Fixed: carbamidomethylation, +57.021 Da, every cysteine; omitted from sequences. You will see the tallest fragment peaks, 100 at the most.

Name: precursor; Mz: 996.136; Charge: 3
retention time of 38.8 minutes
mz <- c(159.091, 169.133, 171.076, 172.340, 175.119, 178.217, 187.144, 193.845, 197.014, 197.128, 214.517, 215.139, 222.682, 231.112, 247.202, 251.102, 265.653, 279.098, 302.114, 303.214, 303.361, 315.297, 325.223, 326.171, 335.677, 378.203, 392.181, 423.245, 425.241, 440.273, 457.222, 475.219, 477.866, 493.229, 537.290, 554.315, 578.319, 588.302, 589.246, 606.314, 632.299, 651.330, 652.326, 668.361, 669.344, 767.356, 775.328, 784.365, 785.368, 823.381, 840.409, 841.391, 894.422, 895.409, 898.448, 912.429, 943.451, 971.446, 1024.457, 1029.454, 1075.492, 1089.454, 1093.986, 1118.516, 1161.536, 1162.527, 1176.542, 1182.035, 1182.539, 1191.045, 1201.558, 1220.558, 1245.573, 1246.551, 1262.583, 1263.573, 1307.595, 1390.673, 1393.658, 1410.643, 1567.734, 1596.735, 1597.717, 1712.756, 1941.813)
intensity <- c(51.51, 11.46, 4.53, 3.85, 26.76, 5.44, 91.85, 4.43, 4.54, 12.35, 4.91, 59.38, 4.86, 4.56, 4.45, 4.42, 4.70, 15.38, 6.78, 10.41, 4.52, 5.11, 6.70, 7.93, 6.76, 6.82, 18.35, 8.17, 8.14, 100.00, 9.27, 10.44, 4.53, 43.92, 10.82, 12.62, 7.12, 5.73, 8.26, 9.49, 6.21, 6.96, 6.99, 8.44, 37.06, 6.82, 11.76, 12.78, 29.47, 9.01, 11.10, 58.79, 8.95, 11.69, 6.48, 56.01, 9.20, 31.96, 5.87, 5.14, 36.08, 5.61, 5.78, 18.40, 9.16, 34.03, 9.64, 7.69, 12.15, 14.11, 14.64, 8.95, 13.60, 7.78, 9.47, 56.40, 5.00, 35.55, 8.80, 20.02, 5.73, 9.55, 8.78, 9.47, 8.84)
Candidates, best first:
1. TLYDIPVKDTEDWFTSYAGDN[Deamidated]NHKR (90%)
Molecular formula: C133H192N34O45
Backbone bonds with an ion: 17 of 24
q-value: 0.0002
Protein's organism: Flavobacterium johnsoniae
Neutral mass: 2985.386 Da
Stretches of unproven order: T1-L2, P6-D12
Peak labels:
imm. W 159.091
y1 175.119
a2 187.144
b2-H2O 197.128
b2 215.139
int SY 251.102
int YD 279.098
int DW 302.114
y2 303.214
int PVK 325.223
int DIP 326.171
b3 378.203
int LYD 392.181
y3-NH3 423.245
int DIPV 425.241
y3 440.273
b4-H2O 475.219
b4 493.229
y4-NH3 537.290
y4 554.315
a5 578.319
b5-H2O 588.302
b5 606.314
y5 669.344
y6 784.365
y7-H2O 823.381
y7 841.391
y8-H2O 894.422
y8-NH3 895.409
y8 912.429
y9 1075.492
y10 1162.527
y20-H2O++ 1182.035
y20-NH3++ 1182.539
y20++ 1191.045
y11-H2O 1245.573
y11-NH3 1246.551
y11 1263.573
b12 1390.673
y12 1410.643

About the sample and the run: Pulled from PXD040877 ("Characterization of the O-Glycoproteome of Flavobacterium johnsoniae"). Source organism: Flavobacterium johnsoniae UW101. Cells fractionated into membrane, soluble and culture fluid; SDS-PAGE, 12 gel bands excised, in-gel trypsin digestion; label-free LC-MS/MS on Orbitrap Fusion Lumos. Sample details: strain: UW101; extract: SDS-PAGE gel bands, trypsin digest. enzyme=trypsin. MS/MS acquired on Orbitrap Fusion Lumos.